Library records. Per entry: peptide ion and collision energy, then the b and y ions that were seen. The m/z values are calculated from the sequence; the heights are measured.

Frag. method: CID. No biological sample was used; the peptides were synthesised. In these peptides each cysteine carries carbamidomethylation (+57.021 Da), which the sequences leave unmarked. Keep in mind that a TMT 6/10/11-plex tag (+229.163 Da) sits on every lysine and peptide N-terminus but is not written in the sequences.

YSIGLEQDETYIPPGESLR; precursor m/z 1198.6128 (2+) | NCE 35
375.235 = 2 <y3>
393.234 = 3 <b1>
480.266 = 6 <b2>
561.299 = 3 <y5>
593.350 = 5 <b3>
650.371 = 6 <b4>
658.352 = 5 <y6>
755.405 = 100 <y7>
763.455 = 6 <b5>
868.489 = 7 <y8>
892.498 = 10 <b6>
1020.556 = 4 <b7>
1031.552 = 4 <y9>
1132.600 = 7 <y10>
1135.583 = 26 <b8>
1261.642 = 20 <y11>
1264.626 = 7 <b9>
1365.674 = 5 <b10>
1376.669 = 4 <y12>
1504.728 = 5 <y13>
1528.737 = 19 <b11>
1633.770 = 4 <y14>
1641.821 = 60 <b12>
1746.854 = 2 <y15>
1803.876 = 7 <y16>
1916.960 = 2 <y17>

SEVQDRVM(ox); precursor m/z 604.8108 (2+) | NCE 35
265.122 = 3 <y2>
317.202 = 6 <b1>
421.223 = 39 <y3>
446.245 = 24 <b2>
472.754 = 100 <b6^2+>
522.288 = 49 <b7^2+>
536.250 = 5 <y4>
545.313 = 16 <b3>
664.308 = 4 <y5>
673.372 = 18 <b4>
763.377 = 15 <y6>
788.399 = 80 <b5>
892.419 = 5 <y7>

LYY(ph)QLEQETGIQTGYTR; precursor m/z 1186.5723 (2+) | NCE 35
343.254 = 9 <b1>
439.230 = 4 <y3>
496.251 = 15 <y4>
506.318 = 20 <b2>
597.299 = 26 <y5>
691.831 = 3 <y12^2+>
725.358 = 47 <y6>
748.373 = 2 <y13^2+>
749.347 = 24 <b3>
812.402 = 2 <y14^2+>
838.442 = 19 <y7>
877.406 = 42 <b4>
895.463 = 58 <y8>
933.917 = 2 <y15^2+>
990.490 = 42 <b5>
996.511 = 72 <y9>
1015.449 = 3 <y16^2+>
1119.532 = 100 <b6>
1125.553 = 47 <y10>
1247.591 = 45 <b7>
1253.612 = 54 <y11>
1376.634 = 56 <b8>
1382.655 = 42 <y12>
1477.681 = 13 <b9>
1495.739 = 30 <y13>
1534.703 = 8 <b10>
1623.797 = 14 <y14>
1647.787 = 44 <b11>
1775.845 = 17 <b12>
1866.827 = 12 <y15>
1876.893 = 3 <b13>
1933.915 = 3 <b14>

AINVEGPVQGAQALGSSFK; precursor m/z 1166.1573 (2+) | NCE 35
376.276 = 11 <y1>
414.291 = 16 <b2>
523.344 = 12 <y2>
528.334 = 52 <b3>
597.838 = 3 <y10^2+>
610.376 = 19 <y3>
627.403 = 42 <b4>
697.408 = 16 <y4>
711.401 = 2 <y12^2+>
754.430 = 66 <y5>
756.445 = 100 <b5>
759.927 = 2 <y13^2+>
788.438 = 2 <y14^2+>
813.467 = 38 <b6>
852.960 = 1 <y15^2+>
867.514 = 40 <y6>
902.494 = 1 <y16^2+>
910.520 = 6 <b7>
938.551 = 42 <y7>
959.515 = 1 <y17^2+>
1009.588 = 39 <b8>
1016.057 = 3 <y18^2+>
1066.609 = 22 <y8>
1137.646 = 45 <y9>
1194.668 = 68 <y10>
1265.705 = 22 <b11>
1322.727 = 33 <y11>
1393.764 = 21 <b12>
1421.795 = 5 <y12>
1464.801 = 21 <b13>
1518.848 = 35 <y13>
1575.869 = 88 <y14>
1577.885 = 32 <b14>
1634.906 = 5 <b15>
1704.912 = 34 <y15>
1721.938 = 5 <b16>
1803.980 = 8 <y16>
1808.970 = 3 <b17>
1918.023 = 13 <y17>
1956.039 = 4 <b18>

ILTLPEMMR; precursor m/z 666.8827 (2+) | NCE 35
306.159 = 3 <y2>
343.254 = 62 <b1>
437.200 = 65 <y3>
439.217 = 7 <y7^2+>
456.338 = 41 <b2>
495.759 = 2 <y8^2+>
557.386 = 64 <b3>
566.242 = 6 <y4>
670.470 = 29 <b4>
767.523 = 2 <b5>
776.379 = 22 <y6>
877.427 = 61 <y7>
896.565 = 71 <b6>
990.511 = 100 <y8>
1027.606 = 23 <b7>
1158.646 = 17 <b8>

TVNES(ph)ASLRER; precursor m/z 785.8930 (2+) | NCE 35
304.162 = 7 <y2>
331.218 = 8 <b1>
430.286 = 13 <b2>
460.263 = 5 <y3>
514.232 = 1 <y8^2+>
544.329 = 21 <b3>
573.347 = 8 <y4>
620.788 = 3 <y10^2+>
634.316 = 1 <b9^2+>
660.379 = 14 <y5>
673.372 = 100 <b4>
698.837 = 15 <b10^2+>
731.416 = 26 <y6>
898.414 = 39 <y7>
911.407 = 5 <b6>
1027.457 = 4 <y8>
1141.500 = 7 <y9>
1240.568 = 4 <y10>
1267.625 = 5 <b9>
1396.667 = 14 <b10>

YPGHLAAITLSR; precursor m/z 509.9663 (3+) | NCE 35
175.119 = 1 <y1>
262.151 = 2 <y2>
342.687 = 100 <b4^2+>
375.235 = 6 <y3>
393.234 = 4 <b1>
399.229 = 58 <b5^2+>
422.766 = 2 <y8^2+>
434.748 = 61 <b6^2+>
470.266 = 55 <b7^2+>
476.283 = 33 <y4>
490.286 = 8 <b2>
491.296 = 7 <y9^2+>
526.808 = 10 <b8^2+>
547.308 = 33 <b3>
568.333 = 14 <y11^2+>
577.332 = 5 <b9^2+>
589.367 = 34 <y5>
633.874 = 1 <b10^2+>
660.404 = 55 <y6>
677.390 = 3 <b11^2+>
684.367 = 26 <b4>
731.441 = 73 <y7>
844.525 = 18 <y8>

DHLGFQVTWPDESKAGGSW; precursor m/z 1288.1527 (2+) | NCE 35
482.256 = 7 <b2>
595.340 = 12 <b3>
652.362 = 10 <b4>
799.430 = 14 <b5>
834.467 = 4 <y6>
921.499 = 18 <y7>
927.489 = 33 <b6>
962.476 = 1 <y15^2+>
990.986 = 3 <y16^2+>
1026.557 = 33 <b7>
1050.052 = 5 <b14^2+>
1050.542 = 52 <y8>
1085.570 = 14 <b15^2+>
1114.081 = 5 <b16^2+>
1116.058 = 10 <y18^2+>
1127.605 = 12 <b8>
1142.592 = 10 <b17^2+>
1165.569 = 2 <y9>
1186.108 = 12 <b18^2+>
1262.621 = 100 <y10>
1313.684 = 17 <b9>
1410.737 = 2 <b10>
1448.701 = 29 <y11>
1525.764 = 27 <b11>
1549.748 = 27 <y12>
1648.817 = 14 <y13>
1654.806 = 5 <b12>
1741.838 = 1 <b13>
1776.875 = 4 <y14>
1923.944 = 3 <y15>
1980.965 = 13 <y16>